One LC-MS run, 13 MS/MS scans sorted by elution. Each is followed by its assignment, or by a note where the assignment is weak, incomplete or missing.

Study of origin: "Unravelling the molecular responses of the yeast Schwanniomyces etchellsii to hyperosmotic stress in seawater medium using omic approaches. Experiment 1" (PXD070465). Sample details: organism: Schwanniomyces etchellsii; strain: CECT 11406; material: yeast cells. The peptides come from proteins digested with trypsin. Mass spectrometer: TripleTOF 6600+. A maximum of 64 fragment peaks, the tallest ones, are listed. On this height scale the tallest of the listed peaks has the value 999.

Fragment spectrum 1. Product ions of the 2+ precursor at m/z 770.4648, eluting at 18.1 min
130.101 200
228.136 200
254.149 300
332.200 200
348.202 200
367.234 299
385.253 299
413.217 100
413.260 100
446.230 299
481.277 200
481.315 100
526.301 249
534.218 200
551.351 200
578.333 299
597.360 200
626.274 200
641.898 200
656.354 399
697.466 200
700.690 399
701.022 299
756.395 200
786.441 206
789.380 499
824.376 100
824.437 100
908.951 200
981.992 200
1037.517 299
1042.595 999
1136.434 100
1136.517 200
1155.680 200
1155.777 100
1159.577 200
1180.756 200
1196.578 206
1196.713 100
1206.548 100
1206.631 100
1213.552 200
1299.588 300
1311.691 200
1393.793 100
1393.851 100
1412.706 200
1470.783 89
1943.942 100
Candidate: unidentified

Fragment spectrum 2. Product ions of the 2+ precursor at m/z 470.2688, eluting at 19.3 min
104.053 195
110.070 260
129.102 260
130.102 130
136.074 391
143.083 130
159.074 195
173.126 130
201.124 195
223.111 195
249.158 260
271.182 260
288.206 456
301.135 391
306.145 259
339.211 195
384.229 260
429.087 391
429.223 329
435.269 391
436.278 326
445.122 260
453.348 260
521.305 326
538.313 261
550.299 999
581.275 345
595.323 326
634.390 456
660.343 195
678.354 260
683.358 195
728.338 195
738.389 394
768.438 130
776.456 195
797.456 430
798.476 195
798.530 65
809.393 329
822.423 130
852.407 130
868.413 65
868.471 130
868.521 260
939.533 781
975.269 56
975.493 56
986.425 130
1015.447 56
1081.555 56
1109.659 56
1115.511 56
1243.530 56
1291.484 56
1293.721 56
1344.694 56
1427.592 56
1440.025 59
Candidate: AAYLVFQK (35%)
Peak annotations: 129.102 = y1-H2O | 136.074 = immonium Y | 143.083 = b2 | 306.145 = b3 | 521.305 = y4 | 634.390 = y5 | 797.456 = y6 | 939.533 = p

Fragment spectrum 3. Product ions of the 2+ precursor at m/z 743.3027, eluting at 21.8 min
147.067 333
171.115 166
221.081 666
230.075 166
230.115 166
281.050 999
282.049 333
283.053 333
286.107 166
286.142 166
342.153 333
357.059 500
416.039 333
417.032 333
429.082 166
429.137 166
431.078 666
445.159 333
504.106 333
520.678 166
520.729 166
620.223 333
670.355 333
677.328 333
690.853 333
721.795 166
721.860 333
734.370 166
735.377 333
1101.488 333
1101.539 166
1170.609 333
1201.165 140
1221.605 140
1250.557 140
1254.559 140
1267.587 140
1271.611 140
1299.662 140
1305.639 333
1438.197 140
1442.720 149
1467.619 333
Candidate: none found

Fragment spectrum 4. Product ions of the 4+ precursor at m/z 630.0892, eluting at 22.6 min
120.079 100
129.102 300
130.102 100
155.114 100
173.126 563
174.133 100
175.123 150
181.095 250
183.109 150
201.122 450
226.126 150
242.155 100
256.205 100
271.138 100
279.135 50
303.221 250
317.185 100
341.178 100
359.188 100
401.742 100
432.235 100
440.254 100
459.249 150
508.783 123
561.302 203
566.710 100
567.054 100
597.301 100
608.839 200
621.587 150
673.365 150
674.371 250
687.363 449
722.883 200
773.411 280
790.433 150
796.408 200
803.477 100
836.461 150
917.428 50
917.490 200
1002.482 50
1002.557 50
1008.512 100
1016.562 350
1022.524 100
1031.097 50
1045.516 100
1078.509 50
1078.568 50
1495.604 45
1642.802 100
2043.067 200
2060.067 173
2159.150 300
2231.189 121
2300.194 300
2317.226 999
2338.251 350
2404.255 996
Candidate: SLSAVVKHPVYAVDLRNHGDSPR (35%)
Peak annotations: 173.126 = a2 | 183.109 = b2-H2O | 201.122 = b2 | 341.178 = b4-H2O | 359.188 = b4 | 440.254 = b5-H2O | 687.363 = y18+++ | 790.433 = b15++ | 2043.067 = y18-NH3 | 2060.067 = y18 | 2159.150 = b20 | 2300.194 = y21-NH3 | 2317.226 = y21

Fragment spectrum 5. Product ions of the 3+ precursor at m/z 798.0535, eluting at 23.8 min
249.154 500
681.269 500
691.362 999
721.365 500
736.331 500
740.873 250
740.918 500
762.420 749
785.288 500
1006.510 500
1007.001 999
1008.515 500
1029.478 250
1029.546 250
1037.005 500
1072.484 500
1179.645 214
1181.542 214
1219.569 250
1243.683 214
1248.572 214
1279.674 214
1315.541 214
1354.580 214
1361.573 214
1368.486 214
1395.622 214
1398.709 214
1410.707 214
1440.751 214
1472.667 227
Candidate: unassigned

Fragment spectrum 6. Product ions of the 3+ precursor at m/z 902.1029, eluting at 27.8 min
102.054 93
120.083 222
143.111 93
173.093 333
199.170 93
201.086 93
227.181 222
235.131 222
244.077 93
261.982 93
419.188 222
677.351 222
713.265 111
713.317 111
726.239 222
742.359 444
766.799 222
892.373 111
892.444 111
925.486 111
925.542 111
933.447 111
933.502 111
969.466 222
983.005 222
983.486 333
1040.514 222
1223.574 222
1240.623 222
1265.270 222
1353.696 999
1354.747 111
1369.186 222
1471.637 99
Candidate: unidentified

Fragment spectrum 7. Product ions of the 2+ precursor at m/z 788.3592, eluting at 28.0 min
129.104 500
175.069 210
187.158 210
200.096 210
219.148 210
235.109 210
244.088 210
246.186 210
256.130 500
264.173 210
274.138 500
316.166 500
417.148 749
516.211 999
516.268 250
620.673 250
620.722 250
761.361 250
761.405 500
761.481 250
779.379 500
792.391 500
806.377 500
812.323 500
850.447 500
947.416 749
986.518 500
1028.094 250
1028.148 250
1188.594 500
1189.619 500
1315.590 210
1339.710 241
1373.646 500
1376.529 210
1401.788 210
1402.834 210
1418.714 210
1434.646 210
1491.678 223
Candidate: [Acetyl]-C[Carbamidomethyl]DVVLGAQWGDEGK (30%)
Peak annotations: 129.104 = y1-H2O | 417.148 = b3 | 516.211 = b4 | 947.416 = y9 | 1373.646 = y13

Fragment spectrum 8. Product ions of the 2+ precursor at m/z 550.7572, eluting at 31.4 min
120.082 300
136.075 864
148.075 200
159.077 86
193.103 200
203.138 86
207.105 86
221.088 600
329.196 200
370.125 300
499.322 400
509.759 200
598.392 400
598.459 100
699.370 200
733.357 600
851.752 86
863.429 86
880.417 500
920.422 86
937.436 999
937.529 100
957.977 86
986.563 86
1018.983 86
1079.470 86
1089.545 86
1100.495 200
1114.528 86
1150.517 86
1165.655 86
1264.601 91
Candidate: YGFYEFFK (35%)
Peak annotations: 120.082 = immonium F | 136.075 = immonium Y | 221.088 = b2 | 733.357 = y5 | 880.417 = y6 | 920.422 = y7-NH3 | 937.436 = y7

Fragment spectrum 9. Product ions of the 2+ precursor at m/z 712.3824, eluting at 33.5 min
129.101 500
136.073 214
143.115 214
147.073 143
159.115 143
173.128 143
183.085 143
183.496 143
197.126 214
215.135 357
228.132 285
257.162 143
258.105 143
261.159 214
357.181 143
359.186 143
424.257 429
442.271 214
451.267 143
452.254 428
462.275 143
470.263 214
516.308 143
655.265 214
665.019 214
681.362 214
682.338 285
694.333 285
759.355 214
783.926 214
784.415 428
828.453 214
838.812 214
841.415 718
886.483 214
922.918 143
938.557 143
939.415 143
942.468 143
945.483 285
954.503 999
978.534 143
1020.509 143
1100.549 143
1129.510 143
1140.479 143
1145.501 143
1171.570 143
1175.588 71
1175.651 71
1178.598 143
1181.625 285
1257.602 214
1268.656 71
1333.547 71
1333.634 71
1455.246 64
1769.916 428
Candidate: EIGGIIGNFFQTK (75%)
Peak annotations: 129.101 = y1-H2O | 215.135 = a2 | 228.132 = int. IGG | 357.181 = b4 | 359.186 = y3-NH3 | 452.254 = b5-H2O | 470.263 = b5 | 841.415 = y7 | 954.503 = y8 | 1181.625 = y11

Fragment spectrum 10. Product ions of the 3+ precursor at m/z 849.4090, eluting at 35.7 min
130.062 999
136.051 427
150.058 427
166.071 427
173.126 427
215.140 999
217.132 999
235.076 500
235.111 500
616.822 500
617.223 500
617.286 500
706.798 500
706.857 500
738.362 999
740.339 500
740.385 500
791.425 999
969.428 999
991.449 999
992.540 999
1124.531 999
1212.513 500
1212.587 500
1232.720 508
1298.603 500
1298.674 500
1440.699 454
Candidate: unassigned

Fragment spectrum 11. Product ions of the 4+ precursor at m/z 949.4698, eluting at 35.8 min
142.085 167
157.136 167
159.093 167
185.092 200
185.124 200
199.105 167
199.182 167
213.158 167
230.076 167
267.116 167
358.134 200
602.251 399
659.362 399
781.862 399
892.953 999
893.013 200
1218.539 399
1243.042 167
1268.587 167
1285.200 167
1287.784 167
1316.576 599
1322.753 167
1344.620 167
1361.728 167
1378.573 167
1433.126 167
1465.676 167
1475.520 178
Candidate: no confident match

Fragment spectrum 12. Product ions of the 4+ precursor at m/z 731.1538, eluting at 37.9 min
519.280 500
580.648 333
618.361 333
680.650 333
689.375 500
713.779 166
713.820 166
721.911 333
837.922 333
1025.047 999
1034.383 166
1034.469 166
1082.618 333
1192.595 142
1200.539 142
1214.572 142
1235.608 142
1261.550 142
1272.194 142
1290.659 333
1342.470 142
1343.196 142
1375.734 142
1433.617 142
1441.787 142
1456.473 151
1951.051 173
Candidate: AGGLPHLVQLLTC[Carbamidomethyl]NHQPLVLAAVAC[Carbamidomethyl]IR (40%)
Peak annotations: 519.280 = y4 | 580.648 = b16+++ | 689.375 = y6 | 1025.047 = b19++ | 1082.618 = b11-NH3

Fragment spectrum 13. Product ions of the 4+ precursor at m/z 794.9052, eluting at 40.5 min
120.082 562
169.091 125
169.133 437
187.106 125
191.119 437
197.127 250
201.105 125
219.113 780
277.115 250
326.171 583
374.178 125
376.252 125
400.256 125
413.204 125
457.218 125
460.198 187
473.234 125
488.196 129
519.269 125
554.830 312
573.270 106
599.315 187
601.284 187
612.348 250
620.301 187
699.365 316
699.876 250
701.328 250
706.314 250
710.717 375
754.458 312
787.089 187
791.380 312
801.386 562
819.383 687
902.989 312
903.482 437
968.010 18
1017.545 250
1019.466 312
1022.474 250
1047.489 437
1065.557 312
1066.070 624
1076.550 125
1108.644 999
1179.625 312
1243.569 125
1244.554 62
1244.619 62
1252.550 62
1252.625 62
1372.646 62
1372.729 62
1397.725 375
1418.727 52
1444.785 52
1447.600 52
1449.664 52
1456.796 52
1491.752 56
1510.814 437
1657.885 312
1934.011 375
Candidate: none found